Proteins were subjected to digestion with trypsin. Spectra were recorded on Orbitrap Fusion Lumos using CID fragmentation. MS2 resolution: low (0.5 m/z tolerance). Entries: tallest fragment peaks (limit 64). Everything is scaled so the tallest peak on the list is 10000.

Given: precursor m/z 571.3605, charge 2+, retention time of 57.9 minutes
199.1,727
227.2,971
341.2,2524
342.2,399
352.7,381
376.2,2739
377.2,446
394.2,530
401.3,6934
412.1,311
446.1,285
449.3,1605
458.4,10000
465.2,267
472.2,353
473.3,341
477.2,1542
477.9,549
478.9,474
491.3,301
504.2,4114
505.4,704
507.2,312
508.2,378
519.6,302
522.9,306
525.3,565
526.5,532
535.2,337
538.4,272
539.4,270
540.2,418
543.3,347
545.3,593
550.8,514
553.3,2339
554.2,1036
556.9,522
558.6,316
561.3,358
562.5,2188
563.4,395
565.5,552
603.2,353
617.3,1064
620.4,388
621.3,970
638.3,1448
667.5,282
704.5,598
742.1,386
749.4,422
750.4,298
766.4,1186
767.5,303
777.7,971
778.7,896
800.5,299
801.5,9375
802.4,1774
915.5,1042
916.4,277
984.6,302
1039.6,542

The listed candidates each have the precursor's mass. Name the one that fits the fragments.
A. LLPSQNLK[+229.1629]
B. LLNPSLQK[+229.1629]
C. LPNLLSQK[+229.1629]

B - LLNPSLQK[+229.1629]. Per candidate, the matched b and y ions number 7 for A, 14 for B and 6 for C.

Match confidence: 99%
Fragment matches:
458.4,y6²⁺
801.5,y5
401.3,y5²⁺
504.2,y2
376.2,y1
341.2,b3
562.5,p-H2O²⁺
802.4,y5 13C
449.3,y6-H2O²⁺
638.3,b6
766.4,b7
617.3,y3
915.5,y6
227.2,b2
621.3,b6-NH3
199.1,a2
505.4,y2 13C
704.5,y4
525.3,b5
377.2,y1 13C
749.4,b7-NH3
620.4,b6-H2O
352.7,y4²⁺
508.2,b5-NH3
507.2,b5-H2O
767.5,b7 13C
916.4,y6 13C